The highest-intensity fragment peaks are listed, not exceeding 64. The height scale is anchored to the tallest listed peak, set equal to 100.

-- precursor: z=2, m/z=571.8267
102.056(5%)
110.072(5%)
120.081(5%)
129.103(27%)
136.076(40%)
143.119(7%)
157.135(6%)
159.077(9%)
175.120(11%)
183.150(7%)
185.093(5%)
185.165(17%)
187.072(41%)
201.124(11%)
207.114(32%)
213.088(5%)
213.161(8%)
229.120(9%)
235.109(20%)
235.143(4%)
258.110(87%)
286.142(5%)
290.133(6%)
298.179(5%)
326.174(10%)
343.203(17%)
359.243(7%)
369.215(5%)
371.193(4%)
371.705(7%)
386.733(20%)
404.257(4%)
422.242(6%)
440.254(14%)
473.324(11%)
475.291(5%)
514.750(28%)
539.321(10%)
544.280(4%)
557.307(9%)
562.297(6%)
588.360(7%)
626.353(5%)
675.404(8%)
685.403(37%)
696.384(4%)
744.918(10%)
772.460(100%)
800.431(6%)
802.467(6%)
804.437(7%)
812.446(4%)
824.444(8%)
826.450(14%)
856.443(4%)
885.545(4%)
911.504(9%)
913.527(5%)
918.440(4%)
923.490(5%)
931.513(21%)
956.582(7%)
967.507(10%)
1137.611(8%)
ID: GEALPSIAAVSK
Est. probability: 99%
Other contenders: -
Mods: none
Mass error: +4.0 ppm
Bonds covered: 6 of 11
Precursor neutral mass: 1141.639 Da
Residues the ladder does not order: G1-E2, S6-I7, A9-K12
Ion assignments:
y4 404.257
y5 475.291
y7 675.404
y8 772.460
y8++ 386.733
y9 885.545
y10 956.582
b2 187.072
b3 258.110
b4 371.193
y1-H2O 129.103
a2 159.077
LPS internal 298.179
ALPS internal 369.215
PSIAA internal 440.254
PSIAAV internal 539.321
immonium E 102.056

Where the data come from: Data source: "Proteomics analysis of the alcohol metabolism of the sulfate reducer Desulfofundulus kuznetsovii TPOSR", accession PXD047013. The sample under study is from Desulfofundulus sp. TPOSR. Recorded for this sample: strain: TPOSR (DSM 110707); genome: GCF_011393055.1; material: cells; treatment: lactate (20 mM) as electron donor; time: mid-exponential phase. Protein digestion was performed with trypsin. Note that the data were acquired on Orbitrap Exploris 480 with HCD fragmentation.